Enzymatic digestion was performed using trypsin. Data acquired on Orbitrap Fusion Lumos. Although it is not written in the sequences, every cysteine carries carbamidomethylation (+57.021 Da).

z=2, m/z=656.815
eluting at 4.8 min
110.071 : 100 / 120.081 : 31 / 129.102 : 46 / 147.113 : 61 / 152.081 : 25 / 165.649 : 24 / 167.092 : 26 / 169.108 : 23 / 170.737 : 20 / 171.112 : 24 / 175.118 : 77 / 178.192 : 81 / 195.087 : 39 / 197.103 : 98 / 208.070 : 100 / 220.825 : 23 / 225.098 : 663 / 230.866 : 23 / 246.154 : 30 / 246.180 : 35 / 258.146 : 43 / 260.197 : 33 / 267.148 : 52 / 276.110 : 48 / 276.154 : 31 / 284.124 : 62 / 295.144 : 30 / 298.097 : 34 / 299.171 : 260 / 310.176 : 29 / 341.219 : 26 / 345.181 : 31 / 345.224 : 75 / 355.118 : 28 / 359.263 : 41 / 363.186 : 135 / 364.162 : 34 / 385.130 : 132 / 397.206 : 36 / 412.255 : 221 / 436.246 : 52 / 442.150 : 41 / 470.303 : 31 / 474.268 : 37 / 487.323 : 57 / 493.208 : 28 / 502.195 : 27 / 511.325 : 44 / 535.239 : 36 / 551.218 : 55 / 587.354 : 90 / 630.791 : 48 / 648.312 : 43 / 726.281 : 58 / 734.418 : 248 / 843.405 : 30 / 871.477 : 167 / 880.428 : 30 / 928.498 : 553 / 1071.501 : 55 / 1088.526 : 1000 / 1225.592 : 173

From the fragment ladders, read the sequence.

The precursor at m/z 656.815, charge 2+, has a neutral mass of 1311.615 Da.

y ladder from the C-terminus, baseline water + proton = 19.018:
y1 175.118: +156.100 = R
y2 246.154: +71.036 = A
y3 345.224: +99.070 = V
y4 474.268: +129.044 = E
y5 587.354: +113.086 = L/I
y6 734.418: +147.064 = F
y7 871.477: +137.059 = H
y8 928.498: +57.021 = G
y9 1088.526: +160.028 = C(+57.02)
y10 1225.592: +137.066 = H
Difference between MH+ and the last y ion: 87.03 = S

From a start of one proton (1.007), the b ions read from the N-terminal end:
b2 225.098: +224.091 = a gap consistent with H + S
b3 385.130: +160.032 = C(+57.02)
b4 442.150: +57.020 = G
b6 726.281: +284.131 = a gap consistent with F + H

Calculated mass 1311.614 Da; matched peptide SHCGHFLEVAR. The mass differences alone cannot distinguish L from I.

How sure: confident, 99%
Assigned peaks:
immonium H 110.071
immonium F 120.081
internal-GH-CO 167.092
internal-VA 171.112
y1 175.118
internal-GH 195.087
a2 197.103
b2 225.098
y2 246.154
internal-HC 298.097
y3 345.224
internal-HCG 355.118
b3 385.130
y7^2 436.246
b4 442.150
y4 474.268
y5 587.354
parent-NH3^2 648.312
b6 726.281
y6 734.418
y7 871.477
y8 928.498
y9-NH3 1071.501
y9 1088.526
y10 1225.592